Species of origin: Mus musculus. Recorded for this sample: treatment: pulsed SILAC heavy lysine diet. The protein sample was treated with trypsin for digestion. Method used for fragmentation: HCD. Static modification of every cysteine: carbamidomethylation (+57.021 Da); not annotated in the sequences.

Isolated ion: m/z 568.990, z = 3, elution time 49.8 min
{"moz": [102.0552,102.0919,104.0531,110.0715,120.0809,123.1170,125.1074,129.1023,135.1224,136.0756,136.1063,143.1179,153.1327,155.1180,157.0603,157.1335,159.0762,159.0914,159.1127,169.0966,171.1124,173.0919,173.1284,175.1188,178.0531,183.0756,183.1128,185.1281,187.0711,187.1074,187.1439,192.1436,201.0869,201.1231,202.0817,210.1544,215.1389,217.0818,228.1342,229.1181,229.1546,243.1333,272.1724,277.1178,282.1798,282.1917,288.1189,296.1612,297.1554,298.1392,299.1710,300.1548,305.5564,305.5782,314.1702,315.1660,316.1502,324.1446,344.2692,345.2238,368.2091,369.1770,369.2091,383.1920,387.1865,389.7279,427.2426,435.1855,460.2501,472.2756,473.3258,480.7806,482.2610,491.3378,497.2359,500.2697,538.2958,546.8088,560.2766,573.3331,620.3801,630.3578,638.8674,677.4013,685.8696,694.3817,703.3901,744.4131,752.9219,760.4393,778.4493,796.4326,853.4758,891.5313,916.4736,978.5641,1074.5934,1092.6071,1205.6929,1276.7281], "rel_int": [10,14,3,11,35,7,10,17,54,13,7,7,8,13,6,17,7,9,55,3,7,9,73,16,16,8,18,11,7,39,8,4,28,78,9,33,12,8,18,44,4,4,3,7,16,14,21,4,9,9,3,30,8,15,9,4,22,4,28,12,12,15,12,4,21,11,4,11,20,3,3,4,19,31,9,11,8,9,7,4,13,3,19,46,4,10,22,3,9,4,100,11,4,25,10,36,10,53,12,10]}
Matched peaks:
m/z 153.13: y1
m/z 210.15: y2
m/z 344.27: y3
m/z 491.34: y4
m/z 620.38: y5
m/z 677.40: y6
m/z 778.45: y7
m/z 389.73: y7++
m/z 891.53: y8
m/z 978.56: y9
m/z 1092.61: y10
m/z 546.81: y10++
m/z 1205.69: y11
m/z 1276.73: y12
m/z 638.87: y12++
m/z 703.39: y13++
m/z 752.92: y14++
m/z 796.43: y15++
m/z 201.12: b2
m/z 500.27: b5
m/z 135.12: y1-H2O
m/z 136.11: y1-NH3
m/z 192.14: y2-H2O
m/z 473.33: y4-H2O
m/z 760.44: y7-H2O
m/z 480.78: y9-H2O++
m/z 1074.59: y10-H2O
m/z 538.30: y10-NH3++
m/z 630.36: y12-NH3++
m/z 694.38: y13-H2O++
m/z 744.41: y14-NH3++
m/z 183.11: b2-H2O
m/z 282.18: b3-H2O
m/z 482.26: b5-H2O
m/z 173.13: a2
m/z 472.28: a5
m/z 157.13: AL-CO internal
m/z 159.08: TG internal
m/z 159.11: SV-CO internal
m/z 169.10: SV-H2O internal
m/z 173.09: EA-CO internal
m/z 183.08: EA-H2O internal
m/z 185.13: AL internal
m/z 187.07: GE internal
m/z 187.11: SV internal
m/z 187.14: LT-CO internal
m/z 201.09: EA internal
m/z 202.08: NS internal
m/z 215.14: LT internal
m/z 228.13: LN internal
m/z 229.12: VE internal
m/z 277.12: EF internal
m/z 282.19: FK(+6) internal
m/z 288.12: TGE internal
m/z 296.16: EAL-H2O internal
m/z 297.16: LNS-H2O internal
m/z 298.14: SVE-H2O internal
m/z 299.17: ALN internal
m/z 300.15: VEA internal
m/z 314.17: EAL internal
m/z 315.17: LNS internal
m/z 316.15: SVE internal
m/z 387.19: SVEA internal
m/z 435.19: TGEF internal
m/z 102.06: immonium E
m/z 120.08: immonium F
Call: LSVEALNSLTGEFK(+6)GK(+6)
Conf.: confident, 99%
Modifications: a heavy SILAC label on K14 and a heavy SILAC label on K16
Elemental formula: C63[13C]12H125N19O25
Theoretical neutral mass: 1703.9497 Da
Explained intensity: 80%
Bond coverage: 15 of 15
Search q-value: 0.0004
From protein: Creatine kinase M-type (Ckm, P07310)
Residues: 157-172
Measured neutral mass: 1703.948 Da
Order taken from the database: none